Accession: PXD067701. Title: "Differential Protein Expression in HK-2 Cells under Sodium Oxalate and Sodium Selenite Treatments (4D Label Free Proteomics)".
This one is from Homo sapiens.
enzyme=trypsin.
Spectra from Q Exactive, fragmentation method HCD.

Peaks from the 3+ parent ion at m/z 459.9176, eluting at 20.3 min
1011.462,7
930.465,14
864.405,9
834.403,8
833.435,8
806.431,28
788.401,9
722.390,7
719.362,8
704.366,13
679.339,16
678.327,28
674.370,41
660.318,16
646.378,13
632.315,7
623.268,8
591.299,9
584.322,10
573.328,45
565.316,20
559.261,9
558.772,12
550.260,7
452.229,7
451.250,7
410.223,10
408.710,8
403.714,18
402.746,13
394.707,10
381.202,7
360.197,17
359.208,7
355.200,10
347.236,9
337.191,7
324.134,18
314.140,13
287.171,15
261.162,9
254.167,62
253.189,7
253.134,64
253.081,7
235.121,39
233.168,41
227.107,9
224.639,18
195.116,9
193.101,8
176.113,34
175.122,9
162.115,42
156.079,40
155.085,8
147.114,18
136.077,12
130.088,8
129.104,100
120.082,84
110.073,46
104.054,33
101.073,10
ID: RPPPPEMPESLK
Posterior probability: 0.80
Not ruled out: other (0.20)
Precursor neutral mass: 1376.731 Da
Annotation:
104.05: immonium M
129.10: y_1-H2O
130.09: y_1-NH3
147.11: y_1
176.11: b_3++
224.64: b_4++
254.17: b_2
287.17: y_5++
347.24: y_3
573.33: y_5
674.37: b_6
704.37: y_6
930.47: y_8